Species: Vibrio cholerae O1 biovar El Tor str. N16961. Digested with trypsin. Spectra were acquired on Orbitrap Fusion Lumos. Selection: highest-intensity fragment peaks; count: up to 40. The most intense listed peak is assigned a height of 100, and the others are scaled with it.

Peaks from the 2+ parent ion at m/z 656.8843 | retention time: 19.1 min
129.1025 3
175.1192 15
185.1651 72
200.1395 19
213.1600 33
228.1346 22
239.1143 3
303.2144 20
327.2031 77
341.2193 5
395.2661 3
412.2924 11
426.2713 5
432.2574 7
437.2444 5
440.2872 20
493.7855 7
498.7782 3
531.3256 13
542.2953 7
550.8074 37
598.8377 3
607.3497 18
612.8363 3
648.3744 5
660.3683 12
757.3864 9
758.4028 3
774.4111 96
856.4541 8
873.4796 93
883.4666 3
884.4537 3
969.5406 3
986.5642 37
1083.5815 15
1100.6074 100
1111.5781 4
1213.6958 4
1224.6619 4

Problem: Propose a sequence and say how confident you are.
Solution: VINLVNEVEKR (prob. 99%)

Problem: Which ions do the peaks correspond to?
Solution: y1 (175.1192), y2 (303.2144), y3 (432.2574), y4 (531.3256), y5 (660.3683), y6 (774.4111), y7 (873.4796), y7^2 (437.2444), y8 (986.5642), y8^2 (493.7855), y9 (1100.6074), y9^2 (550.8074), y10 (1213.6958), y10^2 (607.3497), b2 (213.1600), b3 (327.2031), b4 (440.2872), y6-17 (757.3864), y7-17 (856.4541), y8-17 (969.5406), y9-17 (1083.5815), y9-17^2 (542.2953), y10-17^2 (598.8377), a2 (185.1651), a4 (412.2924), precursor-17^2 (648.3744), int(IN-28) (200.1395), int(IN) (228.1346), int(INL) (341.2193)

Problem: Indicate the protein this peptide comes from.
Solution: Protein phosphatase CheZ (cheZ, A5F6J8), residues 173 to 183.

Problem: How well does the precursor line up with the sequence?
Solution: A theoretical m/z of 656.8828 puts the error at +2.3 ppm.

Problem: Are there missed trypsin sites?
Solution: 1, on the C-terminal side of K10.

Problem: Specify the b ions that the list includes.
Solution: b2, b3 and b4.